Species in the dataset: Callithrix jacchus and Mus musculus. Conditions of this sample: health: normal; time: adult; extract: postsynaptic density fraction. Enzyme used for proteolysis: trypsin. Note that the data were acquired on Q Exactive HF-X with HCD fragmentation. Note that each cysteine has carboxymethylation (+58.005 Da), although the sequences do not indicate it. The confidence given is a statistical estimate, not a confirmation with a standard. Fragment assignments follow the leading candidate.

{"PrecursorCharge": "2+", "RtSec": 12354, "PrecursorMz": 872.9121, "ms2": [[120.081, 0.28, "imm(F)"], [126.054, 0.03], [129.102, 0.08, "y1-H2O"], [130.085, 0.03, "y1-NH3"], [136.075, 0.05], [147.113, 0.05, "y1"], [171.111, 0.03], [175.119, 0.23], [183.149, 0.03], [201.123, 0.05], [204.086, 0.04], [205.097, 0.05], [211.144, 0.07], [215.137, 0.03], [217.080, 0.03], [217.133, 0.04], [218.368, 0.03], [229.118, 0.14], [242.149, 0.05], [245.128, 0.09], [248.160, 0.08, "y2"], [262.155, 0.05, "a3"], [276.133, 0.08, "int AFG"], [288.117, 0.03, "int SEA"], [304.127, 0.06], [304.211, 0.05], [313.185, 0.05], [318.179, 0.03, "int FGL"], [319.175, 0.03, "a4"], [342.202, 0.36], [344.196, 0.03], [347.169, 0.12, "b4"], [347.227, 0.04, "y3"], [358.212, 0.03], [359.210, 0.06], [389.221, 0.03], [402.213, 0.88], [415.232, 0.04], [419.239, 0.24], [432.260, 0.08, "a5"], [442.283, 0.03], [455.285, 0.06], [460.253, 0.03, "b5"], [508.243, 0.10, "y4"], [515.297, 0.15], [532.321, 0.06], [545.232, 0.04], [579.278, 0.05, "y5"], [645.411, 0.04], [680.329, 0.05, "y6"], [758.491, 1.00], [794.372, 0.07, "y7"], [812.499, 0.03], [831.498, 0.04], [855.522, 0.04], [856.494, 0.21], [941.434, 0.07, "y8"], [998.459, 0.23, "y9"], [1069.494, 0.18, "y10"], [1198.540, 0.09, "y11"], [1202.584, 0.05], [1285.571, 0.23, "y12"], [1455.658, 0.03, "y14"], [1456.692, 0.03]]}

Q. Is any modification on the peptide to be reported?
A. No reportable modification.

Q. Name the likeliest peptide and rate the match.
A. AAFGLSEAGFNTACVTK (confidence 99%)

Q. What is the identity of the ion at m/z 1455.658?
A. m/z 1455.658 corresponds to y14, i.e. the last 14 residues (GLSEAGFNTACVTK), charge 1+.

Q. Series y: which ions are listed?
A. y1, y2, y3, y4, y5, y6, y7, y8, y9, y10, y11, y12 and y14.

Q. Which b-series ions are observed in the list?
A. b4 and b5.